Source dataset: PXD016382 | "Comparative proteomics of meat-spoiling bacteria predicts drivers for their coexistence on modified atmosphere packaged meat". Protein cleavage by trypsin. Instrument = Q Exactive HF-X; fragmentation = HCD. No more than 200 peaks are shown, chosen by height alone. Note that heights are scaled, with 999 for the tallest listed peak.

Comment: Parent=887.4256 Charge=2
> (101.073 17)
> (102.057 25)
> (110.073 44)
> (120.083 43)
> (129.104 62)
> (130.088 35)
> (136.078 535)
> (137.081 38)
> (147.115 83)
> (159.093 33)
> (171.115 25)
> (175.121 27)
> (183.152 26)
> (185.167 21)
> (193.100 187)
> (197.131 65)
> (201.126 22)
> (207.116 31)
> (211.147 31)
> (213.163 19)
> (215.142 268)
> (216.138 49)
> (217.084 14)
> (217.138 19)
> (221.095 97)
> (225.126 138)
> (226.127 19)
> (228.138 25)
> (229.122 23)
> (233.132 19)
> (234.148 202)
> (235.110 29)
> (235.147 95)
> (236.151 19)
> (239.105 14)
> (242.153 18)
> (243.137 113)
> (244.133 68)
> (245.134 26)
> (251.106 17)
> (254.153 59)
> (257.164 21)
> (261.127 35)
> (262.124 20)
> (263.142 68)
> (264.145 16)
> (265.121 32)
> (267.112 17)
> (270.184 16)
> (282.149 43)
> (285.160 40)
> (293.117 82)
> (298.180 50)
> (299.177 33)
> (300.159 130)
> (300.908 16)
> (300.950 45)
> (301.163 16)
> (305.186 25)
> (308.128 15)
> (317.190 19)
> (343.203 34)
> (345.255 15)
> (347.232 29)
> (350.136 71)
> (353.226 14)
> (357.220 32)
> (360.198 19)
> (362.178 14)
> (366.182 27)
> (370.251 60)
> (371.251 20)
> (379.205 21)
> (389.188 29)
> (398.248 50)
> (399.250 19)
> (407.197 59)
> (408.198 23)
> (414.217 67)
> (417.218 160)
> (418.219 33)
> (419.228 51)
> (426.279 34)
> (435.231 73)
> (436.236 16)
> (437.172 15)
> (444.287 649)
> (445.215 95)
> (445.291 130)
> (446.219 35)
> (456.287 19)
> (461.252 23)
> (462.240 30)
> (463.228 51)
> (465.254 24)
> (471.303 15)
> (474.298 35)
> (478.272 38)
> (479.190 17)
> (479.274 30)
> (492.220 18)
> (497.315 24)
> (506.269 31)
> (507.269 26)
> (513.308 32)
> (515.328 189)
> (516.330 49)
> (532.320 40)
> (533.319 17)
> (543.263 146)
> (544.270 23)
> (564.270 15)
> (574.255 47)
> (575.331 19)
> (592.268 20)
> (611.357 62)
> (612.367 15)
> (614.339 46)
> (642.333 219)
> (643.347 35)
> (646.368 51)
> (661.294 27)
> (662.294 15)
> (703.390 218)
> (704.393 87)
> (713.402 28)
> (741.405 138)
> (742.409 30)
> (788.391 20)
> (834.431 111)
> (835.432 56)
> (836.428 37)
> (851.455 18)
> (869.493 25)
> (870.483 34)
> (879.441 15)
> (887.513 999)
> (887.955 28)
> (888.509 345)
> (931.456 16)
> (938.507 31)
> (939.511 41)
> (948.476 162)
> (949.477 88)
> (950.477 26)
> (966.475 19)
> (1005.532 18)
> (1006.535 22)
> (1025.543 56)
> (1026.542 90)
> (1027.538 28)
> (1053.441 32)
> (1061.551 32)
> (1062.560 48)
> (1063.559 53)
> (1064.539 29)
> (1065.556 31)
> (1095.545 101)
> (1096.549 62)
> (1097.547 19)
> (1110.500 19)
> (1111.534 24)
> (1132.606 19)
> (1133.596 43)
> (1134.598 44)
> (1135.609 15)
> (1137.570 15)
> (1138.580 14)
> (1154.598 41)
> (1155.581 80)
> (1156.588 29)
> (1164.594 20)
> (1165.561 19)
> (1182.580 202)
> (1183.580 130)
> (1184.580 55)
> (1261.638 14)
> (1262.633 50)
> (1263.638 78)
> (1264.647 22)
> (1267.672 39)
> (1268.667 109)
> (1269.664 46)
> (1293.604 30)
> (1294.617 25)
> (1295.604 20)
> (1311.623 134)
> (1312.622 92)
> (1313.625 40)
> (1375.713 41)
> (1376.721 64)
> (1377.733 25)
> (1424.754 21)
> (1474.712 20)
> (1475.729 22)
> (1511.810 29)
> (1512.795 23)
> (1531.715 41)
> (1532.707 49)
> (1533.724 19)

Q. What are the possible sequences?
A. ELGYESFNMGMAPLSK
Confidence: firm

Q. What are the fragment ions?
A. 102.06: a(1), 120.08: imm. F, 129.10: y(1)-H2O, 130.09: y(1)-NH3, 136.08: imm. Y, 137.08: imm. Y M+1, 147.12: y(1), 171.12: LG internal, 183.15: PL-CO internal, 193.10: GY-CO internal, 201.13: LS internal, 207.12: SF-CO internal, 211.15: PL internal, 215.14: a(2), 216.14: y(2)-H2O, 217.08: ES internal, 221.10: GY internal, 225.13: b(2)-H2O, 226.13: b(2)-H2O M+1, 234.15: y(2), 235.11: SF internal, 243.14: b(2), 262.12: FN internal, 265.12: YE-CO internal, 282.15: b(3)-H2O, 293.12: YE internal, 298.18: PLS internal, 300.16: b(3), 301.16: b(3) M+1, 347.23: y(3), 350.14: GYE internal, 426.28: y(4)-H2O, 435.23: a(4), 436.24: a(4) M+1, 437.17: GYES internal, 444.29: y(4), 445.22: b(4)-H2O, 445.29: y(4) M+1, 446.22: b(4)-H2O M+1, 463.23: b(4), 497.32: y(5)-H2O, 515.33: y(5), 516.33: y(5) M+1, 564.27: a(5), 574.26: b(5)-H2O, 592.27: b(5), 646.37: y(6), 661.29: b(6)-H2O, 662.29: b(6)-H2O M+1, 703.39: y(7), 704.39: y(7) M+1, 834.43: y(8), 931.46: y(9)-NH3, 948.48: y(9), 949.48: y(9) M+1, 950.48: y(9) M+2, 1053.44: b(9)-H2O, 1095.55: y(10), 1096.55: y(10) M+1, 1097.55: y(10) M+2, 1165.56: y(11)-NH3, 1182.58: y(11), 1183.58: y(11) M+1, 1184.58: y(11) M+2, 1293.60: y(12)-H2O, 1294.62: y(12)-H2O M+1, 1311.62: y(12), 1312.62: y(12) M+1, 1313.63: y(12) M+2, 1531.72: y(14), 1532.71: y(14) M+1
Apparently also in the isolation window: VYSGVLESGSYVLNASK, 2+, precursor 886.97. Ions: 263.14: b(2), 305.19: y(3), 407.20: b(4), 419.23: y(4), 506.27: b(5), 835.43: b(8), 938.51: y(9), 1025.54: y(10), 1267.67: y(12)